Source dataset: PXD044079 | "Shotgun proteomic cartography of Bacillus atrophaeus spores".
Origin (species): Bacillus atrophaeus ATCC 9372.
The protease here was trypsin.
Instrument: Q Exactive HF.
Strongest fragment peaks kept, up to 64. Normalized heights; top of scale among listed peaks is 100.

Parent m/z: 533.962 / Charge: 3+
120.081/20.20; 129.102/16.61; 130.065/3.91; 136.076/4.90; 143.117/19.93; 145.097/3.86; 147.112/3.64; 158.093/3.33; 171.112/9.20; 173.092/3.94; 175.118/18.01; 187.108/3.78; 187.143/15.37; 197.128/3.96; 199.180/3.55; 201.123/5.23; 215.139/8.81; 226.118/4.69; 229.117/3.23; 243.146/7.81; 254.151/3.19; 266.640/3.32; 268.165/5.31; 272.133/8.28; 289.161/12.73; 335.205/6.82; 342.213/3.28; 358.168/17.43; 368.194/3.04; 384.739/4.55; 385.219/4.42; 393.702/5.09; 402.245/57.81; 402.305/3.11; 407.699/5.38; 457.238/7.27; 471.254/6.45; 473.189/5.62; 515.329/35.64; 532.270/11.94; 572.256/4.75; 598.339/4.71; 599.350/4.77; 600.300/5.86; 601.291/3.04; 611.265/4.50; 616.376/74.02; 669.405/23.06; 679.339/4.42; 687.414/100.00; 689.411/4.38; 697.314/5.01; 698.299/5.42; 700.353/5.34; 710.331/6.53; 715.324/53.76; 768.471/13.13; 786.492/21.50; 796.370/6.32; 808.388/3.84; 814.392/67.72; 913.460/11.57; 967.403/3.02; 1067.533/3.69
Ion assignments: 175.118: y1; 289.161: y2; 402.245: y3; 515.329: y4; 616.376: y5; 687.414: y6; 243.146: b2; 358.168: b3; 471.254: b4; 600.300: b5; 715.324: b6; 814.392: b7; 407.699: b7²⁺; 913.460: b8; 457.238: b8²⁺; 158.093: y1-NH3; 272.133: y2-NH3; 385.219: y3-NH3; 599.350: y5-NH3; 669.405: y6-H2O; 335.205: y6-H2O²⁺; 768.471: y7-H2O; 384.739: y7-H2O²⁺; 226.118: b2-NH3; 697.314: b6-H2O; 698.299: b6-NH3; 1067.533: b10-H2O; 143.117: VA-CO internal; 145.097: AT-CO internal; 171.112: VA internal; 173.092: AT internal; 187.143: TI-CO internal; 197.128: TI-H2O internal; 201.123: DI-CO internal; 215.139: TI internal; 229.117: DI internal; 473.189: DIED internal
First choice: NKDIEDVVATILNR
Probability: 98%
PTMs: none | Calculated monoisotopic mass: 1598.8628 Da | Matched intensity: 79% | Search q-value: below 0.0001 | Neutral mass: 1598.864 Da | Order not fixed by the main ion series: N1-K2